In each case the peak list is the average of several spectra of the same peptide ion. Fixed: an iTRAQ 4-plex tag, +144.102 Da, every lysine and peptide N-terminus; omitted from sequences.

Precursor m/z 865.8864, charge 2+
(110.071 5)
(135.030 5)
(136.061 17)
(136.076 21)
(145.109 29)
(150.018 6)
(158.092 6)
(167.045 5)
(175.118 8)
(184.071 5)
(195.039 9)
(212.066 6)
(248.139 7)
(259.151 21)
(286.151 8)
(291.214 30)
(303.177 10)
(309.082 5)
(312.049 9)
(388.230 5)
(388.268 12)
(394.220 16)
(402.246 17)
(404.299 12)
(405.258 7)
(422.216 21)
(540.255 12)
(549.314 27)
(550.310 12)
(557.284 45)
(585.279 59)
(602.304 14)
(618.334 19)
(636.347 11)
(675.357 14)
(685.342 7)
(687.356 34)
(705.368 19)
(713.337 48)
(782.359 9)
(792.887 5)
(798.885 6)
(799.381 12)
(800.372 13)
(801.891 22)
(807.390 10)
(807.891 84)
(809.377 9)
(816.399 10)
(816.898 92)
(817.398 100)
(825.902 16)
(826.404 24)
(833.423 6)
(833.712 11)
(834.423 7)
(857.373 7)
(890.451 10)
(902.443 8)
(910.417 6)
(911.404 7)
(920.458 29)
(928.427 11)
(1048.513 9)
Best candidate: NYYQSQSS[Phospho]FVQR
Reliability: leaning
Next best: NYYQSQS[Phospho]SFVQR (doubtful)
Same sequence; the site is what is uncertain.
Matched peaks, taking the likeliest candidate:
817.398: prec-H3PO4²⁺+i
816.898: prec-H3PO4²⁺
585.279: b3
713.337: b4
557.284: a3
920.458: y8-H3PO4
145.109: whole tag
549.314: y4
136.076: immonium Y
422.216: b2
259.151: b1
705.368: y6-H3PO4
618.334: y5-H3PO4
402.246: y3
394.220: a2
800.372: b5
550.310: y4+i
928.427: b6
303.177: y2
782.359: b5-H2O
1048.513: y9-H3PO4
286.151: y2-NH3
175.118: y1
685.342: a4
857.373: prec-NH3²⁺
911.404: b6-NH3
158.092: y1-NH3
833.423: y7-H3PO4
910.417: b6-H2O

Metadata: Sample organism: Plasmodium falciparum. The method of fragmentation was HCD.